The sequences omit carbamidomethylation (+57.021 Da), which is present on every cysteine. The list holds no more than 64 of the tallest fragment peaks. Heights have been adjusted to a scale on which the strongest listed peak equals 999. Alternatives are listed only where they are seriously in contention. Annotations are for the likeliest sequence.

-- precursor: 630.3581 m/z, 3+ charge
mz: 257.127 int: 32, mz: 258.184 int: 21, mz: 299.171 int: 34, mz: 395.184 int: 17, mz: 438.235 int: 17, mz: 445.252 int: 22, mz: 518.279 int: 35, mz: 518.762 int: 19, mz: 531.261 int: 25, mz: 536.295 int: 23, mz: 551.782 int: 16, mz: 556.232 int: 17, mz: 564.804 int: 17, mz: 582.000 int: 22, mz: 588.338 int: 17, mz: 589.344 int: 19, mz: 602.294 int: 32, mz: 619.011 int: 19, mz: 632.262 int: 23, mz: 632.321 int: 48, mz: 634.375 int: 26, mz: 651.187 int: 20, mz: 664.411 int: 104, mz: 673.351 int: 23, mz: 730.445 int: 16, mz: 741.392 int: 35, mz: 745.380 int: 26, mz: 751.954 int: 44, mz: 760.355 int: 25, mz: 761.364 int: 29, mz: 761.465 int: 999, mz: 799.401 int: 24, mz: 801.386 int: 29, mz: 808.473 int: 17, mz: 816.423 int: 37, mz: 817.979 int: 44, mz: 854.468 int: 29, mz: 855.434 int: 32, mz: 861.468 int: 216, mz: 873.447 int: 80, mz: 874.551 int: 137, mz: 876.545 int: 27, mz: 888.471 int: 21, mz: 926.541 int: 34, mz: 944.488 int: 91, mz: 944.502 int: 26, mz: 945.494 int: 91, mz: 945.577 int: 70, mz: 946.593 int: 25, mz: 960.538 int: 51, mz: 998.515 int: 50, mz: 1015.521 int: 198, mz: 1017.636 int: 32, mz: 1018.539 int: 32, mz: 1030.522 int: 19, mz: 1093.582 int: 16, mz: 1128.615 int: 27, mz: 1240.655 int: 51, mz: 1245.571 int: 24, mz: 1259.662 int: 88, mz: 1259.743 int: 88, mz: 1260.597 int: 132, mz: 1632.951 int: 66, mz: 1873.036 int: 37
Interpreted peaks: none
Top candidate: no peptide assigned

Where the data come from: The sample comes from Mus musculus. Conditions of this sample: material: kidney. Digestion: trypsin. Recorded on timsTOF Pro. The software merged each recognised isotope cluster into one peak at charge 1.